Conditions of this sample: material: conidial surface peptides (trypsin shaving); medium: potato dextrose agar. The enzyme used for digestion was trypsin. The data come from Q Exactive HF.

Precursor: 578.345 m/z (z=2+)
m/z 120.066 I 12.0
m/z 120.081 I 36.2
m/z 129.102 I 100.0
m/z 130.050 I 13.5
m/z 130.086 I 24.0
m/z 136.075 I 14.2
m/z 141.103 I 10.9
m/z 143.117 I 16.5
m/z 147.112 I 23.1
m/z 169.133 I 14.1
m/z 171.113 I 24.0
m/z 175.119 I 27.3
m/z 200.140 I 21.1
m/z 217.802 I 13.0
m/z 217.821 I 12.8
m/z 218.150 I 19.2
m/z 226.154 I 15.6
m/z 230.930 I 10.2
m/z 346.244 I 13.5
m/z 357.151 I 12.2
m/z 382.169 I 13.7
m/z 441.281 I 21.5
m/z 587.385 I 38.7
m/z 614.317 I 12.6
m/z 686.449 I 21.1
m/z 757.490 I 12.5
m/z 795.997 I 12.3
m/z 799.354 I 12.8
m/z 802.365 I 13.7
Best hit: LGNNAVGLAKAK [99%]
Monoisotopic mass: 1154.6772 Da; Explained intensity: 57%; Bonds covered: 7 of 11; Neutral mass: 1154.675 Da; Order not fixed by the main ion series: L1-G2, G7-A9
Interpreted peaks: 147.112 [y1] | 218.150 [y2] | 346.244 [y3] | 587.385 [y6] | 686.449 [y7] | 757.490 [y8] | 171.113 [b2] | 129.102 [y1-H2O] | 130.086 [y1-NH3] | 200.140 [y2-H2O] | 382.169 [b4-NH3] | 143.117 [a2] | 357.151 [internal GNNA]